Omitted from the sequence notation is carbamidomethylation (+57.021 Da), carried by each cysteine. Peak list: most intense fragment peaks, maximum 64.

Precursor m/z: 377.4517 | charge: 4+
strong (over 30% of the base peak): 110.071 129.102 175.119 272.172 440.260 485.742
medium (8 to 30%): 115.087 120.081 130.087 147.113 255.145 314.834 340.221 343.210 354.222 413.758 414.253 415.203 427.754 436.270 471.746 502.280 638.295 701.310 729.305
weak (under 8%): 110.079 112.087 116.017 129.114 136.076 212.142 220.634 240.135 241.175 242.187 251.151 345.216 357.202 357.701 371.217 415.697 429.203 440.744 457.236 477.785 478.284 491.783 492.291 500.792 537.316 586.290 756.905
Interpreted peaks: R-17 immonium 112.087, R immonium 129.114, y1 175.119, y4(2+) 220.634, b2 242.187, y2-17 255.145, y2 272.172, y3 343.210, b6(2+) 357.202, y4 440.260, b8(2+) 485.742, y5 537.316
Proposed peptides:
#1 LKDEARPCPPAPR - 99%
PTMs: only the fixed ones | Elemental formula: C64H107N21O19S | Monoisotopic mass: 1505.7773 Da | Error: +0.3 ppm | Cleavages seen: 7 of 12 | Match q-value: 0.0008 | Order not shown by the fragments: L1-K2, D3-R6, P7-C8

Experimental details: Species: Homo sapiens. Sample conditions: strain: U2OS; material: cells; genotype: TMEM55B wild type-GFP expression (adenovirus); treatment: sodium arsenite; dose: 300 µM; time: 2 h; extract: GFP pull-down, gel band, chymotrypsin digest. Spectra were recorded on Orbitrap Fusion Lumos using HCD fragmentation.